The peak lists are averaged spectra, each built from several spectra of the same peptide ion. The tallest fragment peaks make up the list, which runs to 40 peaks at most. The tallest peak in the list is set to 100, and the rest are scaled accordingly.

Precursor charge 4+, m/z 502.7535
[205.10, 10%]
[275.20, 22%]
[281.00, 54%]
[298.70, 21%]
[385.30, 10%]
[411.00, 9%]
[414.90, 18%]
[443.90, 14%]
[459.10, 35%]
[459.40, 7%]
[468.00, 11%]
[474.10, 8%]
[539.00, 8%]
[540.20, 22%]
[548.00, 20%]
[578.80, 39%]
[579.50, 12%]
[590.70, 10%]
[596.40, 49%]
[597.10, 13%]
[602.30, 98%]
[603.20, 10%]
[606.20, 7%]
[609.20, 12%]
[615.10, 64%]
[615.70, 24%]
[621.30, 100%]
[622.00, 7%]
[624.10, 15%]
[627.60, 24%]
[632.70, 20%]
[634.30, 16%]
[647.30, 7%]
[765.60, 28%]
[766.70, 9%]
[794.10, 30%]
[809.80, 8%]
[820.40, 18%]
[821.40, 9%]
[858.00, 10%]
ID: FGWDTHGLPVEHEIDKK
Chance of being right: 0.98
Modifications: none | Formula: C92H134N24O27 | Explained intensity: 35% | Protein match: Isoleucine--tRNA ligase, cytoplasmic (irs1, O13651) | Residues: 77-93 | Order not shown by the fragments: F1-G2, W3-T5, H6-L8, P9-E11, H12-D15
Marked peaks:
- b2, 205.10
- y2, 275.20
- y6++, 385.30
- y12+++, 468.00
- y9-H2O++, 539.00
- y9++, 548.00
- b15+++, 578.80
- y15+++, 602.30
- y16+++ or b16+++, 621.30

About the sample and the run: The biological material was derived from Schizosaccharomyces pombe. Fragmentation type: CID. Fragment tolerance: 0.5 m/z.